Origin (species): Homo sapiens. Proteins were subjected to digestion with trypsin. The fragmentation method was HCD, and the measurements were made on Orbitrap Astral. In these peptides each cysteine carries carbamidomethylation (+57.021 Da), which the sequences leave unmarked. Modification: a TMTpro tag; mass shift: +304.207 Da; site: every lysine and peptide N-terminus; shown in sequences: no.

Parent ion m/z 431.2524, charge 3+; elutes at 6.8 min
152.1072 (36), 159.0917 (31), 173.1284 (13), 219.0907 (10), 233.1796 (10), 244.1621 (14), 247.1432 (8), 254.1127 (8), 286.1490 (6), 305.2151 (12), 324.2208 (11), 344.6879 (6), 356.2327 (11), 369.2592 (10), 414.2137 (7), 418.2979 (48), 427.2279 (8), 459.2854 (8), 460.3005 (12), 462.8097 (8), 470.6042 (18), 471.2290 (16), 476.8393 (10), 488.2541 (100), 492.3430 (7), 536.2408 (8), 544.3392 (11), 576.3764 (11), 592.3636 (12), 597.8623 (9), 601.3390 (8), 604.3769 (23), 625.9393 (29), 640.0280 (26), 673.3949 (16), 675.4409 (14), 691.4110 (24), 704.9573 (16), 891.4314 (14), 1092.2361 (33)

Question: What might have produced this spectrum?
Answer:
* LWSLGQQR (0.98)

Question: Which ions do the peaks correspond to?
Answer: W immonium 159.09, y2-NH3 286.15, tag ion 305.22, y6++ 344.69, y3-NH3 414.21, b1 418.30, internal-LGQQ 427.23, y4-NH3 471.23, y4 488.25, a2 576.38, y5 601.34, b2 604.38, b3-H2O 673.39, b3 691.41

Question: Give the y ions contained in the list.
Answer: y4, y5 and y6.

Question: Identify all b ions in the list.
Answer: b1, b2 and b3.

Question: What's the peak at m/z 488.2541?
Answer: At m/z 488.2541: y4, corresponding to the last 4 residues (GQQR), charge 1+.

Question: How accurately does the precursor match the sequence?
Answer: With a calculated m/z of 431.2529, the error comes to -1.2 ppm.